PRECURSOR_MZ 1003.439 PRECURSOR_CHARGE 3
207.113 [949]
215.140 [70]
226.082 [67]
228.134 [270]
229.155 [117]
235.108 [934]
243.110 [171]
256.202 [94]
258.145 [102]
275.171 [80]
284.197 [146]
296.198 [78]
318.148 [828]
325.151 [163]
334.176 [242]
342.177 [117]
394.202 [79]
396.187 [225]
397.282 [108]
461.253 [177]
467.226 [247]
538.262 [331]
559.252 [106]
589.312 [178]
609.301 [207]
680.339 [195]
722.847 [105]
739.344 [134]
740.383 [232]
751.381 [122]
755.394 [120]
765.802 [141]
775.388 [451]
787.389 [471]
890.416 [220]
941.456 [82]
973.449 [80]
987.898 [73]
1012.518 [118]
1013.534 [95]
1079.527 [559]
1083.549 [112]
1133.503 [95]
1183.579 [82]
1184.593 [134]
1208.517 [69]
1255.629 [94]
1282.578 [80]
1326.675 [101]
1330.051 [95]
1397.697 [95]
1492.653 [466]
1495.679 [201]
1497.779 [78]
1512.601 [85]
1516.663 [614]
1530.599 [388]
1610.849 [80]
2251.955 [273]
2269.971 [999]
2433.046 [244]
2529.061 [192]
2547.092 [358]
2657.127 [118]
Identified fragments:
m/z 275.171: y2 +QK
m/z 461.253: y3 +W
m/z 589.312: y5 +GA
m/z 775.388: y6 +W
m/z 890.416: y7 +D
m/z 1133.503: y9 +QD
m/z 1530.599: y12 +PFD(+37.95)
m/z 765.802: y12++
m/z 987.898: y16++
m/z 2269.971: y19 +PVV
m/z 2433.046: y20 +Y
m/z 2547.092: y21 +N
m/z 235.108: b2 +SF
m/z 334.176: b3 +V
m/z 739.344: b6 +QNY
m/z 258.145: y2-NH3
m/z 1512.601: y12-H2O
m/z 2251.955: y19-H2O
m/z 1208.517: y20-NH3++
m/z 2529.061: y21-H2O
m/z 2657.127: y22-H2O
m/z 559.252: b5-NH3
m/z 207.113: a2
m/z 228.134: VQ internal
m/z 243.110: QN internal
m/z 296.198: PVV internal
m/z 342.177: VQN internal
Top candidate: SFVQNYPVVSIEDPFDQDDWGAWQK with a calcium ion in place of two protons (+37.947 Da) (unlocalised)
Estimated probability: 0.90
Lower-ranked matches: none found
Taxon: Mus musculus

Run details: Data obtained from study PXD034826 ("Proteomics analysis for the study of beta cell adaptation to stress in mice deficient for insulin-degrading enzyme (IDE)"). Sample source (organism): Mus musculus. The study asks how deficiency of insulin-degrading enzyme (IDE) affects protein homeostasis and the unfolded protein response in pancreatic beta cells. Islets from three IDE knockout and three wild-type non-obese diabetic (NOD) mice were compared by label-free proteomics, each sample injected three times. The sample: strain: NOD; material: pancreatic islets. Proteins were digested with trypsin. Instrument | timsTOF. Fragment peaks have been charge-reduced to 1+ wherever their charge could be determined.